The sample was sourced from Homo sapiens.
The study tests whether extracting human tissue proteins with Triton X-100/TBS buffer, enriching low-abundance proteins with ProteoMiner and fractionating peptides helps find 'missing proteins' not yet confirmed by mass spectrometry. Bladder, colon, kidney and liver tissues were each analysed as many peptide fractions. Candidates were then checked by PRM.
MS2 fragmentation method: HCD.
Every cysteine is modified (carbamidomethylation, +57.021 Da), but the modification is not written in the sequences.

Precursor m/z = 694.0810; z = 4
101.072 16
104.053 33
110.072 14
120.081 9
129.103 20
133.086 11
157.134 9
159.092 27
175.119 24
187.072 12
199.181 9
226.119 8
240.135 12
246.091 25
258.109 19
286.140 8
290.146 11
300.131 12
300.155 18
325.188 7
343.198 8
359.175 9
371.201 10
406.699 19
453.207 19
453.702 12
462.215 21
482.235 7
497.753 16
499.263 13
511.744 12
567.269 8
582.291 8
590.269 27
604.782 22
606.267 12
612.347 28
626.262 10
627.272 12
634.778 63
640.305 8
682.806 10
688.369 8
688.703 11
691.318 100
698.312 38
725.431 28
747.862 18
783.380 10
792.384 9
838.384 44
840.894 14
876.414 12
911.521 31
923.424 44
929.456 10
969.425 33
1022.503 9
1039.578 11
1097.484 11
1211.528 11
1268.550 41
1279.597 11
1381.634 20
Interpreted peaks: immonium Q (101.072), immonium M (104.053), immonium H (110.072), immonium F (120.081), y1 (175.119), int AD (187.072), int PQ (226.119), b2 (246.091), int ADA (258.109), int VAD (286.140), y2 (290.146), int GNQ (300.131), int DAI (300.155), int PQV (325.188), b3 (359.175), y3 (453.207), b8-NH3++ (453.702), b8++ (462.215), b9++ (511.744), int PQVADA (582.291), y4 (590.269), b11++ (604.782), y9++ (606.267), y10-NH3++ (626.262), b5 (627.272), y10++ (634.778), b12++ (640.305), y11-NH3++ (682.806), y5 (691.318), b6 (698.312), y12++ (747.862), y13++ (783.380), y6 (838.384), y14++ (840.894), y15++ (876.414), b8 (923.424), y7 (969.425), y8 (1097.484), y9 (1211.528), y10 (1268.550), b12 (1279.597), y11 (1381.634)
Proposed sequence: MNLMHAPQVADAILGNQMFTHYDR
Certainty: 0.99
Formula: C120H185N35O35S3 | Mass error: +0.5 ppm | Intensity explained: 73%